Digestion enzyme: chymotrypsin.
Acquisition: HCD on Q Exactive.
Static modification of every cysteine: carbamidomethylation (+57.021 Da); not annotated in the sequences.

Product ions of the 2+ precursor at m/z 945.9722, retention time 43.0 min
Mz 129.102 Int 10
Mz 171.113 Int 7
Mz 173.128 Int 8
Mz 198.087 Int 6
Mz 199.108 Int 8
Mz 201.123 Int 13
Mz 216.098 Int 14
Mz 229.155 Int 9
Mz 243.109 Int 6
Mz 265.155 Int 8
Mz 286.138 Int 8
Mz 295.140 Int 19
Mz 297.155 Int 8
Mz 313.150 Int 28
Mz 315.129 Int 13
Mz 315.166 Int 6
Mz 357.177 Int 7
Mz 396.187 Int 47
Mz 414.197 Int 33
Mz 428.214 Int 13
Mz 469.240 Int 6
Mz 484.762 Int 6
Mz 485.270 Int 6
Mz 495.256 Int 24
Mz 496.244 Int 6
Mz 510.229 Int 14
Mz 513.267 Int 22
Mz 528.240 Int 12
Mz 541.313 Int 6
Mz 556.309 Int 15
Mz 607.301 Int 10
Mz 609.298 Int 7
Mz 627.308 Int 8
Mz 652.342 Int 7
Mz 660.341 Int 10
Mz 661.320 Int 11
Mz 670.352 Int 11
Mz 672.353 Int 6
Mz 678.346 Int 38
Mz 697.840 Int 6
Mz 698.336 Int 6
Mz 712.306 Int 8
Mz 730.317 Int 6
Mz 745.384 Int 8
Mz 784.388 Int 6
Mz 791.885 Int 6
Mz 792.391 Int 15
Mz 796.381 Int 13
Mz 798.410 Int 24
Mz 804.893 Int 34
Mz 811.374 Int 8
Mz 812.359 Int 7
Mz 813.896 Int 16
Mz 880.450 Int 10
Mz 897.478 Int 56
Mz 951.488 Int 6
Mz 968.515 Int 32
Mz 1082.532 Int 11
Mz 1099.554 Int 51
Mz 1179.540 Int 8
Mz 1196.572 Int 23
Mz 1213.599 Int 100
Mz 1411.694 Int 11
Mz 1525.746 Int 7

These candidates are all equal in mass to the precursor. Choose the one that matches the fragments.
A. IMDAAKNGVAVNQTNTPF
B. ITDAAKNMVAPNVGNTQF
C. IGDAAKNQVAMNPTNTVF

C, i.e. IGDAAKNQVAMNPTNTVF.

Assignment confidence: very high
Fragment ions: 1213.599 -> b_12 | 897.478 -> b_9 | 1099.554 -> b_11 | 678.346 -> y_6 | 804.893 -> b_16-H2O++ | 414.197 -> int. PTNT | 968.515 -> b_10 | 313.150 -> int. NPT | 798.410 -> b_8 | 1196.572 -> b_12-NH3 | 513.267 -> int. PTNTV | 295.140 -> int. NPT-H2O | 813.896 -> b_16++ | 556.309 -> b_6 | 792.391 -> y_7 | 216.098 -> int. TN | 201.123 -> int. TV | 315.129 -> int. GDAA | 428.214 -> b_5 | 670.352 -> b_7 | 661.320 -> y_6-NH3 | 1082.532 -> b_11-NH3 | 1411.694 -> b_14 | 607.301 -> b_12++ | 660.341 -> y_6-H2O | 880.450 -> b_9-NH3 | 286.138 -> b_3 | 199.108 -> int. PT | 265.155 -> y_2 | 297.155 -> int. NTV-H2O | 173.128 -> int. TV-CO | 1525.746 -> b_15 | 171.113 -> b_2 | 652.342 -> b_7-H2O | 357.177 -> b_4 | 951.488 -> b_10-NH3 | 198.087 -> int. TN-H2O | 698.336 -> b_14-NH3++ 13C | 315.166 -> int. NTV | 697.840 -> b_14-NH3++ | 243.109 -> int. NQ | 484.762 -> b_10++